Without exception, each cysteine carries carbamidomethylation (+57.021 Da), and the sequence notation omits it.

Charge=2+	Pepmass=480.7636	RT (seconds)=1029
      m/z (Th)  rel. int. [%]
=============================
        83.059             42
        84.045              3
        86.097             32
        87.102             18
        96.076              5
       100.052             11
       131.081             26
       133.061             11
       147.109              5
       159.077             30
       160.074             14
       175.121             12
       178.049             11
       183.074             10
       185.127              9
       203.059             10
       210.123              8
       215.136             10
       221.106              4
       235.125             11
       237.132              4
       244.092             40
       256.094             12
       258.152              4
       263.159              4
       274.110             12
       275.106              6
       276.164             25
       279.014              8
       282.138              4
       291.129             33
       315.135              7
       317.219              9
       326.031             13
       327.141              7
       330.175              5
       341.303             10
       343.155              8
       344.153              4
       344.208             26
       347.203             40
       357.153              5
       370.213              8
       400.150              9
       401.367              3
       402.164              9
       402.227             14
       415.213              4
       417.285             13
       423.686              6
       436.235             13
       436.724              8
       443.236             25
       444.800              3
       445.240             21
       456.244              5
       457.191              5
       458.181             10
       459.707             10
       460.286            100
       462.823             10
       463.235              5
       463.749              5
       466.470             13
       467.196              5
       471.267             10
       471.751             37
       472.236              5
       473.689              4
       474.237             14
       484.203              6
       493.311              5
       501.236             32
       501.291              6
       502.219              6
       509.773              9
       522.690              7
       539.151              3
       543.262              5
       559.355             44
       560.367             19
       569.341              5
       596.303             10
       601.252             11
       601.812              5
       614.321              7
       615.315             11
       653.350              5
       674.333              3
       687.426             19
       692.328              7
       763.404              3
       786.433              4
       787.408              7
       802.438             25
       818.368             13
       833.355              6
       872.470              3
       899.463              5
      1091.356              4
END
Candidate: ASDQVLATR, probability 0.90
Modifications: none
Chemical formula: C39H69N13O15
Mass error: +9.4 ppm
Bond coverage: 8 of 8
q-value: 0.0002
Protein match: Ran-specific GTPase-activating protein 2 (L484_019435, W9S4T9)
Residues: 44-52
Neutral mass: 959.513 Da
Stretches of unproven order: none
Ion assignments: {"84.05": "immonium Q-NH3", "86.10": "immonium L/I", "131.08": "a2+", "159.08": "b2+", "175.12": "y1+", "185.13": "int LA", "244.09": "int DQ", "256.09": "b3-H2O+", "258.15": "y2-H2O+", "276.16": "y2+", "330.18": "y3-NH3+", "344.21": "y6++", "347.20": "y3+", "402.16": "b4+", "436.24": "y8-H2O++", "436.72": "y8-NH3++", "445.24": "y8++", "456.24": "int DQVL", "460.29": "y4+", "471.75": "precursor-H2O++", "484.20": "b5-NH3+", "501.24": "b5+", "559.36": "y5+", "596.30": "b6-H2O+", "614.32": "b6+", "687.43": "y6+", "802.44": "y7+"}

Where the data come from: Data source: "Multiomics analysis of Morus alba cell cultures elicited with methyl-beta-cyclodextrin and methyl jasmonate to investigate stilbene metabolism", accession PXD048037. Species sampled: Morus alba. Conditions of this sample: material: suspension culture cells; extract: total protein, phenol extraction, tryptic digest. The peptides come from proteins digested with trypsin. Instrument: 6550 iFunnel Q-TOF LC/MS (fragmentation by CID).